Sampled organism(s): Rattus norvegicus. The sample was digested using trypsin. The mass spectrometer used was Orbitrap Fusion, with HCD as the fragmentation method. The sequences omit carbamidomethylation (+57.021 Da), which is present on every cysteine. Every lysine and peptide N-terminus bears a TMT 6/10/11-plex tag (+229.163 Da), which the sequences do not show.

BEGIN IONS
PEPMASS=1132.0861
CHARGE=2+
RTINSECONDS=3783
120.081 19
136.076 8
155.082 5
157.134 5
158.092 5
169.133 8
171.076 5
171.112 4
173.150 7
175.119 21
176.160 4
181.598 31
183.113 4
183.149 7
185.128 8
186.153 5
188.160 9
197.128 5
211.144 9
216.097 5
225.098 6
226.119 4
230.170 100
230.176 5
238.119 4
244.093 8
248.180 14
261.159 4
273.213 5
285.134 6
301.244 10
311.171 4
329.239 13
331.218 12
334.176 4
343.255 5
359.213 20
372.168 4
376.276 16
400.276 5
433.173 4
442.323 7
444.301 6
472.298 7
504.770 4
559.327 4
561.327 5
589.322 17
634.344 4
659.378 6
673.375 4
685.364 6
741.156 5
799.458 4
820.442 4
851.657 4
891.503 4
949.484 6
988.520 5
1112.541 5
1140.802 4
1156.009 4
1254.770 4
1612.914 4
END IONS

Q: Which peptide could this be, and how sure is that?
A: EISNFEYLM(ox)FLNTIAGR
Confidence: 0.99

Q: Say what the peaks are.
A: 175.119 is y1, 891.503 is y8, 359.213 is b1, 472.298 is b2, 559.327 is b3, 673.375 is b4, 820.442 is b5, 949.484 is b6, 1112.541 is b7, 158.092 is y1-NH3, 331.218 is a1, 444.301 is a2, 120.081 is F immonium, 136.076 is Y immonium, 230.170 is tag ion